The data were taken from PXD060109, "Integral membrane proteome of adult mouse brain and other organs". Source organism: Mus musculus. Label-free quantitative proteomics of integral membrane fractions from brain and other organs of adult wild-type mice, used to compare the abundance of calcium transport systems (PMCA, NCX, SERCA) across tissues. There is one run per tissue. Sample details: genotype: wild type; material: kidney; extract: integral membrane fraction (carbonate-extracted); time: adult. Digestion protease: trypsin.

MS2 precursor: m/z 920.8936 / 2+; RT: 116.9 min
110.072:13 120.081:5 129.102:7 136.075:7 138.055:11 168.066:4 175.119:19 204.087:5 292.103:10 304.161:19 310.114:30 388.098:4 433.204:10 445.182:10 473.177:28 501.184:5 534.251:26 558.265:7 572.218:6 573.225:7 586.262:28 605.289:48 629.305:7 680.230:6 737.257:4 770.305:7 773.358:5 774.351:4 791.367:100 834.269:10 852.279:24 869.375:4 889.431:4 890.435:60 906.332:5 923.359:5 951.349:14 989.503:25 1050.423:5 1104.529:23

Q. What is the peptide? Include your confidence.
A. {"GDHYLC[Trioxidation]DVVWATEER": "90%"}

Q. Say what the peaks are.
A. 175.119 y1, 304.161 y2, 433.204 y3, 534.251 y4, 605.289 y5, 791.367 y6, 890.435 y7, 989.503 y8, 1104.529 y9, 310.114 b3, 473.177 b4, 586.262 b5, 737.257 b6, 852.279 b7, 951.349 b8, 1050.423 b9, 773.358 y6-H2O, 292.103 b3-H2O, 834.269 b7-H2O, 445.182 a4, 558.265 a5, 923.359 a8, 110.072 imm H, 136.075 imm Y

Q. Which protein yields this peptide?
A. Dipeptidyl peptidase 4 (Dpp4, P28843), residues 290 to 304.

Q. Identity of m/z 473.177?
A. The peak at m/z 473.177 is b4: the first 4 residues (GDHY), charge 1+.

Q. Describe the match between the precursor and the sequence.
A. Calculated m/z: 920.8940; error: -0.4 ppm.

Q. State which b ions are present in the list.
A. b3, b4, b5, b6, b7, b8 and b9.